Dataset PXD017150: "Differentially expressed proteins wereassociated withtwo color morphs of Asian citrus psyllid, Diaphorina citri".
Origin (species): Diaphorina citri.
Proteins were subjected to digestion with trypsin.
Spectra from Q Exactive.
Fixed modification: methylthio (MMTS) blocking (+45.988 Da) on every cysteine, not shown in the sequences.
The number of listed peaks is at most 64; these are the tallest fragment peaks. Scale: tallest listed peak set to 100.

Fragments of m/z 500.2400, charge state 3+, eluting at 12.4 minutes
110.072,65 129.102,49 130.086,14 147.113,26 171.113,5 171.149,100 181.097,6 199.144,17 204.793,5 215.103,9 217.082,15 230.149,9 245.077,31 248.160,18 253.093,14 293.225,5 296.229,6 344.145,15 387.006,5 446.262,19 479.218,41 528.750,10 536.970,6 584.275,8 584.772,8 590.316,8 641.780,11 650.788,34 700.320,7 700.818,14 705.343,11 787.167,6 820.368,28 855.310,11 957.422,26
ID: VVEQGNQLCFSTK (90%)
Elemental formula: C63H103N17O21S2; Calculated mass: 1497.6956 Da; Intensity explained: 43%; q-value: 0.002; Neutral mass: 1497.698 Da; Order not shown by the fragments: E3-S11
Fragment assignments:
- 129.102: y1-H2O
- 130.086: y1-NH3
- 147.113: y1
- 171.149: a2
- 199.144: b2
- 230.149: y2-H2O
- 248.160: y2
- 641.780: y11-H2O^2
- 650.788: y11^2
- 700.320: y12^2